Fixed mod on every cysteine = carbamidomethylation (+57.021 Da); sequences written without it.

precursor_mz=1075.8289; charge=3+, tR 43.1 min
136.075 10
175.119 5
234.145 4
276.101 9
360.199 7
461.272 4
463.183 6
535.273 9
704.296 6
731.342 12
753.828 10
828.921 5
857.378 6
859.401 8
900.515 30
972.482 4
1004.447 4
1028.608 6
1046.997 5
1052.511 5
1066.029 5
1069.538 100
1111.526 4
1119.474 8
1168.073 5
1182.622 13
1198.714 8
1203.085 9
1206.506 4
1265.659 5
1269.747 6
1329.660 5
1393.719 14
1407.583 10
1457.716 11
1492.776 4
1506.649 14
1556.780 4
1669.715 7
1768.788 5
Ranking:
1. AVFSHEGEFDSSNVYVGAM[Oxidation]IPLQNQEGQR - 99%
Calculated monoisotopic mass: 3224.4833 Da
Precursor error: -5.7 ppm
Bond coverage: 16 of 28
Residues whose order the peaks leave open: A1-E8, S12-N13, G17-A18, N24-E26, G27-Q28
Annotation:
- 1069.538: y9
- 1506.649: b14
- 1393.719: y13-CH4SO
- 1182.622: y10
- 731.342: y6
- 1457.716: y13
- 136.075: imm(Y)
- 1407.583: b13
- 753.828: b14++
- 535.273: y9++
- 276.101: internal GAM[Oxidation]
- 859.401: y7
- 1119.474: b10
- 360.199: y3
- 1669.715: b15
- 857.378: b8
- 704.296: b13++
- 463.183: internal EGEF
- 1052.511: y9-NH3
- 1265.659: y11-CH4SO
- 1329.660: y11
- 1768.788: b16
- 175.119: y1
- 1556.780: y14
- 1004.447: b9
- 972.482: y8
- 1111.526: y20++
- 1206.506: b11

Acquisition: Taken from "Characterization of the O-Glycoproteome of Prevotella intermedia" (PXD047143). This sample is of Prevotella intermedia ATCC 25611 = DSM 20706 origin. Recorded for this sample: strain: ATCC 25611. Enzyme used for proteolysis: trypsin. Instrument: Orbitrap Fusion Lumos.